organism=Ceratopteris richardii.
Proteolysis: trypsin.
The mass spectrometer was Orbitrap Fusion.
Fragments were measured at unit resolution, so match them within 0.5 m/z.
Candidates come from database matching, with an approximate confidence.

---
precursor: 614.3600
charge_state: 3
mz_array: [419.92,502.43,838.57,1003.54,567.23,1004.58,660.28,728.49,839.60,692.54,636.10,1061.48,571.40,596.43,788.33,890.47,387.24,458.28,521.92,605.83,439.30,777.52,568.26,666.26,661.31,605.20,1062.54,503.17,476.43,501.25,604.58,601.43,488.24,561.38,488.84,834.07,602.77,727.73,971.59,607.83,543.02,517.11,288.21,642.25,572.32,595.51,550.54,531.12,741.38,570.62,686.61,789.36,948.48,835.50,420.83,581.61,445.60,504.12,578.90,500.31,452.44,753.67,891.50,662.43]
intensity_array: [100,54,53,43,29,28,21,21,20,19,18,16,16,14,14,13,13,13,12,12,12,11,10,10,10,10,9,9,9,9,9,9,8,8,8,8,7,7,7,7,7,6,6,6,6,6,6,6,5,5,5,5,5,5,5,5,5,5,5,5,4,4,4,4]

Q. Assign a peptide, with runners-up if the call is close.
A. GDLHAIDPALPGLLAVLR, probability 99%

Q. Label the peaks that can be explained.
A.
mz,ion
419.92,y(8)++
502.43,b(10)++
838.57,y(8)+
1003.54,b(10)+
1004.58,b(10)+ isotope
839.60,y(8)+ isotope
692.54,b(14)++
636.10,b(13)++
571.40,y(5)+
890.47,b(9)+
387.24,y(3)+
458.28,y(4)+
777.52,b(16)++
476.43,y(9)++
834.07,b(17)++
288.21,y(2)+
572.32,y(5)+ isotope
741.38,y(7)+
891.50,b(9)+ isotope

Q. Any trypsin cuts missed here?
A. None.

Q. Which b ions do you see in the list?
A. b9, b10, b13, b14, b16 and b17.

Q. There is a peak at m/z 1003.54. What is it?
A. m/z 1003.54 is identified as b(10)+, representing the first 10 residues (GDLHAIDPAL), charge 1+.